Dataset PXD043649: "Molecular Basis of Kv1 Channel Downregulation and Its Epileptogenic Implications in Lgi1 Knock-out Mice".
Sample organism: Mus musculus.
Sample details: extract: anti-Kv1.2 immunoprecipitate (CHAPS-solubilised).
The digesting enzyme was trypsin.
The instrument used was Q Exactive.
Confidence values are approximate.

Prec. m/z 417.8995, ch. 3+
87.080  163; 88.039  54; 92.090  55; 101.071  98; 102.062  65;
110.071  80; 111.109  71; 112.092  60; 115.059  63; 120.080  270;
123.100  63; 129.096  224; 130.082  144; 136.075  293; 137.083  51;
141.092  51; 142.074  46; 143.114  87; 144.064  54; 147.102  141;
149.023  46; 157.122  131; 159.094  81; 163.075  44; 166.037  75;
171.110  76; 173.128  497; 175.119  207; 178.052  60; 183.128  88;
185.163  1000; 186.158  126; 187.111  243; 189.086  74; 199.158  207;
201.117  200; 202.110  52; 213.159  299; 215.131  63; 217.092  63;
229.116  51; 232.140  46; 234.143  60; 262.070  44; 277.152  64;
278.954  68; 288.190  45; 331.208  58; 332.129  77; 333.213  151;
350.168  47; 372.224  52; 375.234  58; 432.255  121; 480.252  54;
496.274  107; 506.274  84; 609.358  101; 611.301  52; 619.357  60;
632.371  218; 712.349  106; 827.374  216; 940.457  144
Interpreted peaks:
- 185.16: a2
- 213.16: b2
- 136.08: Imm-Y
- 827.37: y6
- 333.21: y2
- 940.46: y7
- 496.27: y3
- 712.35: y5
- 88.04: Imm-D
- 611.30: y4
Putative peptide: VLVLDTDYK[Carboxymethyl]K (55%); else VLVLDTDYKK[Carboxymethyl] (15%); else anything else (30%)
Same sequence; the site is what is uncertain.
Precursor neutral mass: 1250.677 Da